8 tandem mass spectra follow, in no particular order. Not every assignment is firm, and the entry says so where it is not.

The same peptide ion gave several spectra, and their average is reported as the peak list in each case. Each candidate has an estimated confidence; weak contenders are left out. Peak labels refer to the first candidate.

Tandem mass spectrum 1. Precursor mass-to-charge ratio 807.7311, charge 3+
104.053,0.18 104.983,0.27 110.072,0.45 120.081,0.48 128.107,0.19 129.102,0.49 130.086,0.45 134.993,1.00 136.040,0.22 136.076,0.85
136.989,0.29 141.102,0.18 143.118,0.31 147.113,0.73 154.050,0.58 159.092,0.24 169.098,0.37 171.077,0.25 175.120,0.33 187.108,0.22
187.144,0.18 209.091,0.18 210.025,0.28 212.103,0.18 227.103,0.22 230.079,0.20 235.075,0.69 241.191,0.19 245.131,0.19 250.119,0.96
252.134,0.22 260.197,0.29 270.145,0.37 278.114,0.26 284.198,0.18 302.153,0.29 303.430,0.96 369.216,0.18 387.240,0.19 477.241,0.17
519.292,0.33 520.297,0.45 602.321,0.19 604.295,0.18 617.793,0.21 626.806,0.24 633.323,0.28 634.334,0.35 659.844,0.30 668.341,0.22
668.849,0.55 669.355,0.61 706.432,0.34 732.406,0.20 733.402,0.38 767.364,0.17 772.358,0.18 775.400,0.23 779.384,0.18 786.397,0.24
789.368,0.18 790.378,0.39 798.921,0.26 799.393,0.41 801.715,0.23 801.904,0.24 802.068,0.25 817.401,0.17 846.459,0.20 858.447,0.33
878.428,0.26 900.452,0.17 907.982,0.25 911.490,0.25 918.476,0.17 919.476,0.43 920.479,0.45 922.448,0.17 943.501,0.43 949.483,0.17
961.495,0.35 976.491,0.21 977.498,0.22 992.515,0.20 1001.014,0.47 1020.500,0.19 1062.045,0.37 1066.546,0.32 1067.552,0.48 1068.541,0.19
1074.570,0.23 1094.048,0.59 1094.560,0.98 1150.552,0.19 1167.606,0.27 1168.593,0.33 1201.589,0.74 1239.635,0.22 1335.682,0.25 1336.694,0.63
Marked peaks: 1094.560 y19²⁺ M+1 | 147.113 y1 | 235.075 b2 | 1094.048 y19²⁺ | 129.102 y1-H2O | 1001.014 y18²⁺ | 130.086 y1-NH3 | 520.297 y4 | 943.501 y17²⁺ | 1062.045 y19-CH4SO²⁺ | 858.447 y15²⁺ | 260.197 y2 | 1167.606 y20²⁺ | 878.428 b16-NH3²⁺ | 907.982 y16²⁺ | 802.068 precursor-NH3³⁺ | 911.490 y17-CH4SO²⁺ | 171.077 b2-CH4SO | 786.397 precursor-CH4SO³⁺ | 801.904 y14²⁺ | 159.092 imm W | 801.715 precursor-H2O³⁺ | 992.515 y18-NH3²⁺ | 284.198 AVL internal | 104.053 imm M | 187.144 y3²⁺ | 949.483 y8
Rank 1: SM[Oxidation]WDAVLDIGRPDTAQEM[Oxidation]LIK
Est. probability: 0.99

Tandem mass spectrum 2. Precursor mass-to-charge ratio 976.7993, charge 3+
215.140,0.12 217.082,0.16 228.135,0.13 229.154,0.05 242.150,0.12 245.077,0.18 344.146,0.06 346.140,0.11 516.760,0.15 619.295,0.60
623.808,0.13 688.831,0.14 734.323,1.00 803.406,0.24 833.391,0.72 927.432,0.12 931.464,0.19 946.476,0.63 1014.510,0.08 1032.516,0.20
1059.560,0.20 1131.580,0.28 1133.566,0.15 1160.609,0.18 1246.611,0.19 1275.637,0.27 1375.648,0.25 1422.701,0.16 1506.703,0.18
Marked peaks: 734.323 y6 | 833.391 y7 | 946.476 y8 | 619.295 y5 | 1131.580 b10 | 1275.637 y11 | 1375.648 b12 | 803.406 b7 | 1059.560 y9 | 1032.516 b9 | 1246.611 b11 | 931.464 b8 | 1160.609 y10 | 245.077 DE internal | 1506.703 b13 | 1422.701 y12 | 217.082 DT internal | 516.760 b9²⁺ | 623.808 b11²⁺ | 215.140 TL internal | 1014.510 b9-H2O | 344.146 VDE internal
Rank 1: RPFSSLDQTVDEMFDTLLVN[Deamidated]GSYHR
Est. probability: 0.99
Protein match: PEP-dependent dihydroxyacetone kinase, dihydroxyacetone-binding subunit DhaK (dhaK, P76015)

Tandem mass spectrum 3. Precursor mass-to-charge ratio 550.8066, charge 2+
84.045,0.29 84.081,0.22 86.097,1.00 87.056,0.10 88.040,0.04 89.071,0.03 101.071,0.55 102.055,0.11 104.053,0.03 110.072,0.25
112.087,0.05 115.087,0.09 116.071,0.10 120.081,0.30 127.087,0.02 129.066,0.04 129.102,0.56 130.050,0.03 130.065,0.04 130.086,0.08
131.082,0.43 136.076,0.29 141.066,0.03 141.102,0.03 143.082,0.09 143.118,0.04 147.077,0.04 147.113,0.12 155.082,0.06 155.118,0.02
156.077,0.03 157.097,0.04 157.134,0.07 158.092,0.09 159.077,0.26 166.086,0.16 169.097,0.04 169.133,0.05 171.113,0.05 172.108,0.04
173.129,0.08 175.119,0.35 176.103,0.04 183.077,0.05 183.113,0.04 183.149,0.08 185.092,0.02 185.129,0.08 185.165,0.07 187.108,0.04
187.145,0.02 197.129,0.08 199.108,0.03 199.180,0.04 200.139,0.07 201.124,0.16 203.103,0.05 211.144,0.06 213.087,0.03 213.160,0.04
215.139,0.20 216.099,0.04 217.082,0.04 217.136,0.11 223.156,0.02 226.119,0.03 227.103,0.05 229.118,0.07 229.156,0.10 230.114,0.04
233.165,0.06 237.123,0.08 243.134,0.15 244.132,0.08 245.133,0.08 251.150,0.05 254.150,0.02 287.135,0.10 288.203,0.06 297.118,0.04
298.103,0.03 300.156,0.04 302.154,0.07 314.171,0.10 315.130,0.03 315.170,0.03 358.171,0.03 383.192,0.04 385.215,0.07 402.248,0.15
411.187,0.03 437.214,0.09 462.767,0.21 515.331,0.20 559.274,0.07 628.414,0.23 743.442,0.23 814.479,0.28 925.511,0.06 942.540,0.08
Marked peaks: 86.097 imm L/I | 101.071 imm Q | 131.082 a2 | 175.119 y1 | 84.045 imm Q-NH3 | 814.479 y7 | 159.077 b2 | 628.414 y5 | 743.442 y6 | 462.767 y8-H2O²⁺ | 515.331 y4 | 402.248 y3 | 87.056 imm N | 287.135 b3 | 158.092 y1-NH3 | 942.540 y8 | 385.215 y3-NH3 | 925.511 y8-NH3 | 288.203 y2 | 112.087 imm R-NH3 | 300.156 ADL internal | 88.040 imm D | 141.066 b2-H2O | 315.130 QAD internal | 358.171 b4
Rank 1: SAQADLLNLR
Est. probability: 0.99

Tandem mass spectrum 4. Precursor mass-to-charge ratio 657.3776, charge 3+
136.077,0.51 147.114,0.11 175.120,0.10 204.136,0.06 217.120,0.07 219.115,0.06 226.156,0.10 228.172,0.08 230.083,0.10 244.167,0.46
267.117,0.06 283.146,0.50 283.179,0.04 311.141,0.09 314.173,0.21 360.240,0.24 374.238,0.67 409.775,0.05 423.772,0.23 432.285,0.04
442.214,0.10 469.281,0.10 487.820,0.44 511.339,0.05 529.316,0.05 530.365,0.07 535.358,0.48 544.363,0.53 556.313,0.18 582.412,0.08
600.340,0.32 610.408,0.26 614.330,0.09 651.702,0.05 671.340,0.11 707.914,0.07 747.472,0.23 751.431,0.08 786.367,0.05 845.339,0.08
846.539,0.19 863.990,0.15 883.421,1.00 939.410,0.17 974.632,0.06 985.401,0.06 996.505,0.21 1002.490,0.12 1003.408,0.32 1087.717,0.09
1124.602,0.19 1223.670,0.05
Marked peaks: 883.421 y8 | 374.238 b6²⁺ | 544.363 b9²⁺ | 535.358 b9-H2O²⁺ | 244.167 y2 | 487.820 b8²⁺ | 610.408 b5 | 747.472 b6 | 423.772 b7²⁺ | 996.505 y9 | 1124.602 y10 | 846.539 b7 | 556.313 y5 | 863.990 b15²⁺ | 147.114 y1 | 671.340 y6 | 442.214 y8²⁺ | 469.281 y4 | 226.156 y2-H2O | 1087.717 b9 | 751.431 b13²⁺ | 228.172 VK internal | 582.412 a5 | 707.914 b12²⁺ | 974.632 b8 | 651.702 precursor-NH3³⁺ | 511.339 b4 | 786.367 y7 | 1223.670 y11
Rank 1: RIIQVHVKIPDDSPQPK
Est. probability: 0.99
Protein match: Magnesium and cobalt efflux protein CorC (corC, P0AE78)

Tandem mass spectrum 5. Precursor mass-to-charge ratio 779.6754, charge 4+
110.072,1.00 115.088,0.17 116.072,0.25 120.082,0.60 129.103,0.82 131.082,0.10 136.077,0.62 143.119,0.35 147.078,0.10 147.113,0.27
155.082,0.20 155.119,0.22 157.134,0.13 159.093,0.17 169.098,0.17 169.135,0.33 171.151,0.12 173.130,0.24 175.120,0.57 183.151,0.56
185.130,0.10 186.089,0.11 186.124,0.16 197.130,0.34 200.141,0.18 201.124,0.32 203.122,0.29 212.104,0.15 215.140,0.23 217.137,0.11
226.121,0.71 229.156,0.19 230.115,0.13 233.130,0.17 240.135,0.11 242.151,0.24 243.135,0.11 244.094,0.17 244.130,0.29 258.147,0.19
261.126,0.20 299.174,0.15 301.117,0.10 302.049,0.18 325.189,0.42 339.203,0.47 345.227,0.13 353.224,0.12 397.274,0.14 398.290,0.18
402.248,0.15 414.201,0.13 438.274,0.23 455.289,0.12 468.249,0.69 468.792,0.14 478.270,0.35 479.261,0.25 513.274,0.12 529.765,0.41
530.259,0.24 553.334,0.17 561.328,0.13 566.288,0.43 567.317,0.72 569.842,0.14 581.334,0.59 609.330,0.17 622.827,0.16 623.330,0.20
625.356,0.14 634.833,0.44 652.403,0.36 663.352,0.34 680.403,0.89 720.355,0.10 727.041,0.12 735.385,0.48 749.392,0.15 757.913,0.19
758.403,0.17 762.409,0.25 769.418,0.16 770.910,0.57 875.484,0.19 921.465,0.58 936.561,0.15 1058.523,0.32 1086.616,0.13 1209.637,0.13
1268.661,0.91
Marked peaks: 110.072 imm H | 1268.661 y11 | 120.082 imm F | 921.465 y8 | 175.120 y1 | 735.385 y7 | 634.833 y11²⁺ | 325.189 PLN internal | 529.765 y9²⁺ | 1058.523 y9 | 530.259 y9²⁺ M+1 | 258.147 TVG internal | 398.290 b3 | 159.093 imm W | 769.418 y14²⁺ | 936.561 b8 | 402.248 y4 | 625.356 b11²⁺ | 468.792 b8²⁺ | 345.227 y3 | 561.328 b10²⁺ | 353.224 b6-NH3²⁺ | 240.135 TVG-H2O internal | 301.117 N[Deamidated]GQ internal
Rank 1: RLKPLNVN[Deamidated]GQQVETVGIPIHWGFEGVAR
Est. probability: 0.80
Competing matches: RLKPLN[Deamidated]VNGQQVETVGIPIHWGFEGVAR (0.05)
The doubt is over which residue is modified.
Protein match: Formate dehydrogenase, nitrate-inducible, major subunit (fdnG, P24183)

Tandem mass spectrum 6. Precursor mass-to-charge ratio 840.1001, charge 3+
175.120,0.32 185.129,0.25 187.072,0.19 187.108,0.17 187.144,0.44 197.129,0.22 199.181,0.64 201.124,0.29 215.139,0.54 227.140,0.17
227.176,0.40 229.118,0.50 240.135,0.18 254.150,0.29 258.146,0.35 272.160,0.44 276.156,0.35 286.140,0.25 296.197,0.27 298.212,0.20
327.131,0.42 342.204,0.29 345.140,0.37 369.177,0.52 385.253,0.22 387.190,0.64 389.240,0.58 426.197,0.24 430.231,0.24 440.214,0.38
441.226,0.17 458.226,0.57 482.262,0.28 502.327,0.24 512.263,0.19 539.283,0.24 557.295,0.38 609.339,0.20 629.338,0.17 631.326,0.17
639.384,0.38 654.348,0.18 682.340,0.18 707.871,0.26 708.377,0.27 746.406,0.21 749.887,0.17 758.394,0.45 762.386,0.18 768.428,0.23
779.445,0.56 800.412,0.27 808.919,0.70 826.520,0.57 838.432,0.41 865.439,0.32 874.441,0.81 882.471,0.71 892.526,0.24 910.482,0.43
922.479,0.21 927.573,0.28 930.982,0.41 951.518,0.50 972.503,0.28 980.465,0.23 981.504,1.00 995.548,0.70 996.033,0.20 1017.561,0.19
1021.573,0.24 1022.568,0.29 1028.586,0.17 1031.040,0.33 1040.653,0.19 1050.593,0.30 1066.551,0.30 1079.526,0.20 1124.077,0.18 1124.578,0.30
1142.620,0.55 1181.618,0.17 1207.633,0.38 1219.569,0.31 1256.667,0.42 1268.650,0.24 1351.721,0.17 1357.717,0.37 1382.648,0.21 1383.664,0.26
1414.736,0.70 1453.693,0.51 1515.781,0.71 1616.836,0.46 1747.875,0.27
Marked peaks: 981.504 y17²⁺ | 874.441 y15²⁺ | 882.471 y7 | 1515.781 y13 | 995.548 y8 | 1414.736 y12 | 808.919 y14²⁺ | 387.190 b4 | 199.181 II-CO internal | 389.240 y3 | 458.226 b5 | 1142.620 y9 | 215.139 TL internal | 369.177 b4-H2O | 229.118 LD internal | 1616.836 y14 | 758.394 y13²⁺ | 272.160 b3 | 187.144 TL-CO internal | 1256.667 y10 | 930.982 y16²⁺ | 227.176 II internal | 639.384 y5 | 557.295 b6 | 440.214 b5-H2O | 1357.717 y11 | 258.146 y2-H2O | 276.156 y2 | 1031.040 y18²⁺ | 865.439 y7-NH3 | 1124.578 y20²⁺ M+1 | 1066.551 y19²⁺ | 201.124 VT internal | 254.150 b3-H2O | 972.503 y17-H2O²⁺ | 708.377 y12²⁺ M+1 | 1747.875 y15 | 800.412 y14-NH3²⁺ | 707.871 y12²⁺ | 286.140 DAV internal | 185.129 AL internal | 502.327 y4 | 539.283 b6-H2O | 430.231 a5 | 768.428 y6 | 197.129 TL-H2O internal | 187.072 DA internal | 1124.077 y20²⁺ | 749.887 y13-NH3²⁺
Rank 1: SALDAVTLMTTGTNFLNEHIIEK
Est. probability: 0.99
Protein match: p-aminobenzoyl-glutamate hydrolase subunit B (abgB, P76052)

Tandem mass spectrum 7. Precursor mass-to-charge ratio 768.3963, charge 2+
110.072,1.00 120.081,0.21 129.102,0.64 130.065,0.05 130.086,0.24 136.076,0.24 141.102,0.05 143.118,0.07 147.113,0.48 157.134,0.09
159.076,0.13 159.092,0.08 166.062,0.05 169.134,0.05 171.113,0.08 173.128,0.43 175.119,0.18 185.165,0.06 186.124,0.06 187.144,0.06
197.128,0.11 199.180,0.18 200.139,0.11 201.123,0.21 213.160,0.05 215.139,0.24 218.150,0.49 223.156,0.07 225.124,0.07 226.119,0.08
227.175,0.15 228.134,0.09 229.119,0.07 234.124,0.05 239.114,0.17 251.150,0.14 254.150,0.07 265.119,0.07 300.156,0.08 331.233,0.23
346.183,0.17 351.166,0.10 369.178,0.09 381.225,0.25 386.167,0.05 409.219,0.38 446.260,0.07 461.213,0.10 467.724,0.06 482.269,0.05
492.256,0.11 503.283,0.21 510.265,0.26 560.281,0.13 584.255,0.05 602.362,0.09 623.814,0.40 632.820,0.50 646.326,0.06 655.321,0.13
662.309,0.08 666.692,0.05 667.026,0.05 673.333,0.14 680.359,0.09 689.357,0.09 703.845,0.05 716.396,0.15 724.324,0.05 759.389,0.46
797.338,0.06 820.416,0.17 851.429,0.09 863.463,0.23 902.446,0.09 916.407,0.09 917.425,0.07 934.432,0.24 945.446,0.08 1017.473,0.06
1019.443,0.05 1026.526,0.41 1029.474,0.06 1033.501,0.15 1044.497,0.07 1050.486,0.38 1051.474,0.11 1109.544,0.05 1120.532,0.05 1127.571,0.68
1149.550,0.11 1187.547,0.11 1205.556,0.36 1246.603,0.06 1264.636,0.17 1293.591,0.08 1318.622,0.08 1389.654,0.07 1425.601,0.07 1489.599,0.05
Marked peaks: 110.072 imm H | 1127.571 y10 | 129.102 y1-H2O | 632.820 y11²⁺ | 218.150 y2 | 147.113 y1 | 759.389 precursor-H2O²⁺ | 1026.526 y9 | 623.814 y11-H2O²⁺ | 409.219 b4 | 1205.556 b11 | 510.265 b5 | 381.225 a4 | 136.076 imm Y | 934.432 b8 | 130.086 y1-NH3 | 331.233 y3 | 863.463 y8 | 120.081 imm F | 503.283 y5 | 201.123 y2-NH3 | 1264.636 y11 | 239.114 HT internal | 1033.501 b9 | 716.396 y7 | 673.333 b6 | 251.150 LH internal | 655.321 b6-H2O | 159.076 b2 | 1187.547 b11-H2O | 200.139 y2-H2O | 492.256 b5-H2O | 680.359 y12-H2O²⁺ | 689.357 y12²⁺ | 300.156 DIA internal | 223.156 LH-CO internal | 265.119 TY internal | 229.119 DI internal | 254.150 b3-H2O | 446.260 y4 | 917.425 b8-NH3 | 467.724 b8²⁺ | 1246.603 y11-H2O | 386.167 NVGD internal | 482.269 a5
Rank 1: SALHTYFNVGDIAK
Est. probability: 0.99
Protein match: Putative glucose-6-phosphate 1-epimerase (yeaD, P39173)

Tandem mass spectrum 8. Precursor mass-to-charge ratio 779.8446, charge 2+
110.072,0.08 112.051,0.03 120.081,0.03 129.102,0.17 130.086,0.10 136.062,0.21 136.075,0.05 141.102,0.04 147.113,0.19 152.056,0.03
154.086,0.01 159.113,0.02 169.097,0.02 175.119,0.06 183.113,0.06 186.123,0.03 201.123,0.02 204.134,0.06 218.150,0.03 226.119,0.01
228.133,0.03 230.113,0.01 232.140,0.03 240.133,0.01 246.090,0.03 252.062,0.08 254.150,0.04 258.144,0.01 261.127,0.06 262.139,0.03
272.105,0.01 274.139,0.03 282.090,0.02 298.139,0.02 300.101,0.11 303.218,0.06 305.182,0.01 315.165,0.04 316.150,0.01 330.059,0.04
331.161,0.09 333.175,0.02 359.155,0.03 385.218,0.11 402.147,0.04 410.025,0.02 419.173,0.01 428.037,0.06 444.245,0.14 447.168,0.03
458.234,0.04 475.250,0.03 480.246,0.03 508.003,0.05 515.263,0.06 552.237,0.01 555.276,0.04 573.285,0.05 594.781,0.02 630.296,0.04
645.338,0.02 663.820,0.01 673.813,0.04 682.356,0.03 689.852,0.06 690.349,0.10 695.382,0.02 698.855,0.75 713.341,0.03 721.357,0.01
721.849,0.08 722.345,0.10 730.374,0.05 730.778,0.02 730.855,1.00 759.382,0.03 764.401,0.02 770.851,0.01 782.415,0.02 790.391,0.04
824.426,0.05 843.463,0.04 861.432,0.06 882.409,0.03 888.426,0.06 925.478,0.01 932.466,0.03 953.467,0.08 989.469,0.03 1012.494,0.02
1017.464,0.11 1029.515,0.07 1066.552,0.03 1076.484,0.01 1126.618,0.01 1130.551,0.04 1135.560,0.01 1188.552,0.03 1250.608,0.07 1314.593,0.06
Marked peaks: 730.855 precursor-H3PO4²⁺ | 147.113 y1 | 129.102 y1-H2O | 444.245 y4-H3PO4 | 385.218 b3 | 1017.464 b8 | 130.086 y1-NH3 | 331.161 y3-H3PO4 | 953.467 b8-CH4SO | 888.426 b7 | 1314.593 b11-H3PO4 | 824.426 b7-CH4SO | 573.285 y5-H3PO4 | 1130.551 b9 | 262.139 y2 | 759.382 b6 | 989.469 a8 | 1066.552 b9-CH4SO | 645.338 b5 | 695.382 b6-CH4SO | 1076.484 y9-H3PO4
Rank 1: RLDM[Oxidation]LNEELS[Phospho]DK
Est. probability: 0.99
Protein match: Chaperone protein ClpB (clpB, P63284)

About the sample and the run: The material is from Escherichia coli. Dissociation method: HCD.